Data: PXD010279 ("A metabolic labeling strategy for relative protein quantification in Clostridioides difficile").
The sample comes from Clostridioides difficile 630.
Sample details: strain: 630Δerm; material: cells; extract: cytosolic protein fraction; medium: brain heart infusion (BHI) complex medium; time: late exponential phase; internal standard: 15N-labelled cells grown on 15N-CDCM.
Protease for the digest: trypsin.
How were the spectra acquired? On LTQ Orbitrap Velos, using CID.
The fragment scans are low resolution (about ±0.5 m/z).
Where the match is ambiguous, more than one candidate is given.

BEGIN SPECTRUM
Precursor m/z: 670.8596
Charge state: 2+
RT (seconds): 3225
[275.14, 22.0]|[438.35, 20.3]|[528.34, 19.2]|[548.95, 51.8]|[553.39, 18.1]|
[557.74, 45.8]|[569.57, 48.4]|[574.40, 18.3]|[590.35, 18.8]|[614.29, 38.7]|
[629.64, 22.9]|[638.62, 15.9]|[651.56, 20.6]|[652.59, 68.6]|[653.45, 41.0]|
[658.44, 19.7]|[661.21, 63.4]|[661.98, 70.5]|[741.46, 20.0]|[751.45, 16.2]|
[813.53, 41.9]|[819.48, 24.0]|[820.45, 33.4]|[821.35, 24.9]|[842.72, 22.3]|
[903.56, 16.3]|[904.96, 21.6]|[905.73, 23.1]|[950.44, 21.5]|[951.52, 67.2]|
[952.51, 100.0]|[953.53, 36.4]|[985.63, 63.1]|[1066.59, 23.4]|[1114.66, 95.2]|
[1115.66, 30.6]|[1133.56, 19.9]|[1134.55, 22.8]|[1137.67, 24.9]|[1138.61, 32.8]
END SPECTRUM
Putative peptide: LLEGDFIDYKK [firm]
Monoisotopic mass: 1339.7024 Da; Error: +1.7 ppm; Explained intensity: 36%; Backbone bonds with an ion: 7 of 10; Protein match: Beta sliding clamp (dnaN, Q18C88); Protein's organism: Clostridioides difficile; Residues the ladder does not order: G4-D5, F6-I7
Marked peaks:
1114.66 → y9
661.98 → precursor-H2O++
985.63 → y8
557.74 → y9++
813.53 → y6
614.29 → y10++
1115.66 → y9 isotope
1066.59 → b9
275.14 → y2
438.35 → y3
528.34 → b5
553.39 → y4
903.56 → b8